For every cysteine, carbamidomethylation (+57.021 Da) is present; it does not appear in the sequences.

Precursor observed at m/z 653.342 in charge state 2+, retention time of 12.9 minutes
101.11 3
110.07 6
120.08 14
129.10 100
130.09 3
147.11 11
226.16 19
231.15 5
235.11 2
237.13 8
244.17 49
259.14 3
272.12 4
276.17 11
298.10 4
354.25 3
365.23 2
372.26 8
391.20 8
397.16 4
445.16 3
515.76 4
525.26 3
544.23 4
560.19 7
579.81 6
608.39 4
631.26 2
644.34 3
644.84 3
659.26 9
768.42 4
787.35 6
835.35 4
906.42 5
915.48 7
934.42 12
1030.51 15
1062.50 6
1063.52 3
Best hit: FKDFCHVKPK (very strong, 99%)
Modifications: only the fixed ones
Theoretical neutral mass: 1304.6700 Da
Share of listed intensity explained: 90%
Backbone bonds with an ion: 9 of 9
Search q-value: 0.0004
Neutral mass: 1304.669 Da
Ion assignments:
101.11 3 immonium K
110.07 6 immonium H
120.08 14 immonium F
129.10 100 y1-H2O+
130.09 3 y1-NH3+
147.11 11 y1+
226.16 19 y2-H2O+
231.15 5 unassigned
235.11 2 unassigned
237.13 8 HV internal
244.17 49 y2+
259.14 3 b2-NH3+
272.12 4 unassigned
276.17 11 b2+
298.10 4 CH internal
354.25 3 y3-H2O+
365.23 2 HVK internal
372.26 8 y3+
391.20 8 b3+
397.16 4 CHV internal
445.16 3 FCH internal
515.76 4 y8++
525.26 3 CHVK internal
544.23 4 FCHV internal
560.19 7 DFCH internal
579.81 6 y9++
608.39 4 y5+
631.26 2 unassigned
644.34 3 precursor-H2O++
644.84 3 precursor-NH3++
659.26 9 unassigned
768.42 4 y6+
787.35 6 unassigned
835.35 4 b6+
906.42 5 a7+
915.48 7 y7+
934.42 12 b7+
1030.51 15 y8+
1062.50 6 unassigned
1063.52 3 unassigned

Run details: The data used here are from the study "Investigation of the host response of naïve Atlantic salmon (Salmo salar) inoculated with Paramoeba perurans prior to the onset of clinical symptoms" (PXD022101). Taxon: Salmo salar. Protease for the digest: trypsin. Run on Q Exactive, fragmented with HCD.